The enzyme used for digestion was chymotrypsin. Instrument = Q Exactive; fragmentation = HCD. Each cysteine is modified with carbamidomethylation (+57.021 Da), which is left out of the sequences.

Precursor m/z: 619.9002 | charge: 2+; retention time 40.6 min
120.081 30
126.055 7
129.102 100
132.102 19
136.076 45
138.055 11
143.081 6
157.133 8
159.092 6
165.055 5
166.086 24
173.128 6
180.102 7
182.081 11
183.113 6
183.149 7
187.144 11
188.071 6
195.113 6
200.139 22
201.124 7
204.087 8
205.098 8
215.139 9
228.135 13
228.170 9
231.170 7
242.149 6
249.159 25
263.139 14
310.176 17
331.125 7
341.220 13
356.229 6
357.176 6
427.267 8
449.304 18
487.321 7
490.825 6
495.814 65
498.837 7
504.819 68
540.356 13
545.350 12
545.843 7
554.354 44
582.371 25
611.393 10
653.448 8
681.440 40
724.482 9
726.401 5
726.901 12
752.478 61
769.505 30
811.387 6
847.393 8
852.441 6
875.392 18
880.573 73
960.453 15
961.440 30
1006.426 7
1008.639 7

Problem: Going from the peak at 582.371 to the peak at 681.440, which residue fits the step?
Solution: A difference of 99.069 is observed; it matches valine (V), residue mass 99.068.

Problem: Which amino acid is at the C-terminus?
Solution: It is leucine or isoleucine (L/I).

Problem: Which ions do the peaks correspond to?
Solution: y1+ (132.102) | AA internal (143.081) | AK internal (200.139) | QV internal (228.135) | y2+ (231.170) | y3-H2O+ (341.220) | KQV internal (356.229) | VAKQ internal (427.267) | y4+ (487.321) | b10-H2O++ (495.814) | b10++ (504.819) | b11-H2O++ (545.350) | b11-NH3++ (545.843) | b11++ (554.354) | b6+ (582.371) | precursor-NH3++ (611.393) | a7+ (653.448) | b7+ (681.440) | a8+ (724.482) | b8+ (752.478) | b9+ (880.573) | b10+ (1008.639)

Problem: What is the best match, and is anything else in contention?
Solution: GRLAAIVAKQVL
Confidence: 0.99

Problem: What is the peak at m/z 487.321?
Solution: The m/z 487.321 peak is y4+, meaning the last 4 residues (KQVL), charge 1+.

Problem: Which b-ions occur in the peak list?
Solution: b6, b7, b8, b9, b10 and b11.

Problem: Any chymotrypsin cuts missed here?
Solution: 1, on the C-terminal side of L3.